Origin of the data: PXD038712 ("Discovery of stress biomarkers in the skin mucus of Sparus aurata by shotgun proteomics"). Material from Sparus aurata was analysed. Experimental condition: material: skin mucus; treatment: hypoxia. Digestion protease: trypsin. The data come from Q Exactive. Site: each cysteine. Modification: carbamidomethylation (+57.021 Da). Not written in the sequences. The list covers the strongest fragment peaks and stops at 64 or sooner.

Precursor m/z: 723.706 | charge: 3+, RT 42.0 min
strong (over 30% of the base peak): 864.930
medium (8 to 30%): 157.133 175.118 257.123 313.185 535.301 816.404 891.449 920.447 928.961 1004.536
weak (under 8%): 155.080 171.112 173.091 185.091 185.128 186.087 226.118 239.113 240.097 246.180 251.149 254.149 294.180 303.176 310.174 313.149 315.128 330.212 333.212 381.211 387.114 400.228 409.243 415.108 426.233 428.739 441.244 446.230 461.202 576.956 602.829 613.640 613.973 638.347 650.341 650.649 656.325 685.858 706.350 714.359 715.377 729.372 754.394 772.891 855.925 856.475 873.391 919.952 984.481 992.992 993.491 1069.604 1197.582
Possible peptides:
1. ALQQPSSSAGSALDSGGRVPQR: 0.99
Molecular formula: C88H149N31O33 | Calculated monoisotopic mass: 2168.0934 Da | Cleavages seen: 12 of 21 | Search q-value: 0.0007 | Protein's organism: Sparus aurata
Interpreted peaks: 157.13 a2, 175.12 y1, 185.09 int PS, 185.13 b2, 226.12 int QP, 257.12 int QQ, 303.18 y2, 313.15 int QPS, 313.19 b3, 400.23 y3, 428.74 y8²⁺, 441.24 b4, 650.34 y13²⁺, 685.86 y14²⁺, 729.37 y15²⁺, 772.89 y16²⁺, 816.40 y17²⁺, 855.93 y18-H2O²⁺, 856.48 y8, 864.93 y18²⁺, 919.95 y19-H2O²⁺, 920.45 y19-NH3²⁺, 928.96 y19²⁺, 984.48 y20-NH3²⁺, 992.99 y20²⁺, 993.49 y20²⁺+i